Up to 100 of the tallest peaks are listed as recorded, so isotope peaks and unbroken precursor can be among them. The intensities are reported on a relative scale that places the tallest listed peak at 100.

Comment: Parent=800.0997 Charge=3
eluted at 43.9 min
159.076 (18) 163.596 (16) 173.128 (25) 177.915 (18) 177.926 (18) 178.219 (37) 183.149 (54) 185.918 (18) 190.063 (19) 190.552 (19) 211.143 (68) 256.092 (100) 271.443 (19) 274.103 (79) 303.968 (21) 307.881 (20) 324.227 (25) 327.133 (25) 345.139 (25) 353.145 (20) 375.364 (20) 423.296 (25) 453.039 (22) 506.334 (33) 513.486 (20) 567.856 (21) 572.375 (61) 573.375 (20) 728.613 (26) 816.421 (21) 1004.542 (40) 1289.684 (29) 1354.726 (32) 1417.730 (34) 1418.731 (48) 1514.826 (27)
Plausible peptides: {"ASDAPIIVTIGAGDIGEM(+15.99)VPSIKK": 0.90}
Formula: C105H180N26O35S | Backbone bonds with an ion: 7 of 23 | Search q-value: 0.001 | Species: Flavobacterium johnsoniae | Measured neutral mass: 2397.277 Da | Residues whose order the peaks leave open: A1-S2, P5-I10, G11-A12, G13-I15, G16-V19, P20-K24
Interpreted peaks: y5 at 572.375, y9 at 1004.542, y12 at 1289.684, y14 at 1417.730, b2 at 159.076, b3 at 274.103, b4 at 345.139, b3-H2O at 256.092, b4-H2O at 327.133, internal-PII at 324.227, internal-PIIV at 423.296, y5 13C at 573.375, y14 13C at 1418.731

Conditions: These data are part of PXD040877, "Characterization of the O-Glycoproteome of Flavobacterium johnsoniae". Sample organism: Flavobacterium johnsoniae UW101. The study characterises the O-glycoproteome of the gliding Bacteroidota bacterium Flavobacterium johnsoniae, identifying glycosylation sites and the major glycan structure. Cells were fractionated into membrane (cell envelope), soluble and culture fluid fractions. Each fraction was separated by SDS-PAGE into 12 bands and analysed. Conditions of this sample: strain: UW101; extract: SDS-PAGE gel bands, trypsin digest. The digest was prepared with trypsin. Run on Orbitrap Fusion Lumos.